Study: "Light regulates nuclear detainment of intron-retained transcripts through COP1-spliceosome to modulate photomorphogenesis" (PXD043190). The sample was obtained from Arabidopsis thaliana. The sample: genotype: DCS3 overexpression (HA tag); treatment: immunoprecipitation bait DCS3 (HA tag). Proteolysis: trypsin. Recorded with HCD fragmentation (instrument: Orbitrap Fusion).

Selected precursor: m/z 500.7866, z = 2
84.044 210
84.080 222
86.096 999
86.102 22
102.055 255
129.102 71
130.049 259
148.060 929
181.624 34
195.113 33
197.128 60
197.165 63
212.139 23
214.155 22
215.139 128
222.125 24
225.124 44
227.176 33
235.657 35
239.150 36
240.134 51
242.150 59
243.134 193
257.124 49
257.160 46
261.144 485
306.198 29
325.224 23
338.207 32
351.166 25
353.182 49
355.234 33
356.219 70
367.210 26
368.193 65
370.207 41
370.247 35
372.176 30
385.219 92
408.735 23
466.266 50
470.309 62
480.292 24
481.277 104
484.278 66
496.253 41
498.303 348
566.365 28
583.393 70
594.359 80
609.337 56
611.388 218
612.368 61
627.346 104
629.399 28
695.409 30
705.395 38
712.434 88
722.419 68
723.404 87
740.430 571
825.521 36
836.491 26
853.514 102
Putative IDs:
* AVAQKLEIE (confidence 55%)
* AVAQLKEIE (confidence 20%)
These differ by one swap of neighbours.
Measured neutral mass: 999.559 Da
Annotated peaks (best match): 84.044 [Imm-E-H2O], 84.080 [Imm-K-NH3], 86.096 [Imm-L/I], 102.055 [Imm-E], 130.049 [y(1)-H2O], 148.060 [y(1)], 214.155 [a(3)], 242.150 [b(3)], 243.134 [y(2)-H2O], 257.160 [internal QK], 261.144 [y(2)], 306.198 [b(6)(2+)], 338.207 [internal LEI-H2O], 353.182 [b(4)-NH3], 356.219 [internal LEI], 370.207 [b(4)], 370.247 [internal QKL], 372.176 [y(3)-H2O], 470.309 [a(5)], 480.292 [b(5)-H2O], 481.277 [b(5)-NH3], 498.303 [b(5)], 583.393 [a(6)], 594.359 [b(6)-NH3], 611.388 [b(6)], 712.434 [a(7)], 722.419 [b(7)-H2O], 723.404 [b(7)-NH3], 740.430 [b(7)], 825.521 [a(8)], 836.491 [b(8)-NH3], 853.514 [b(8)]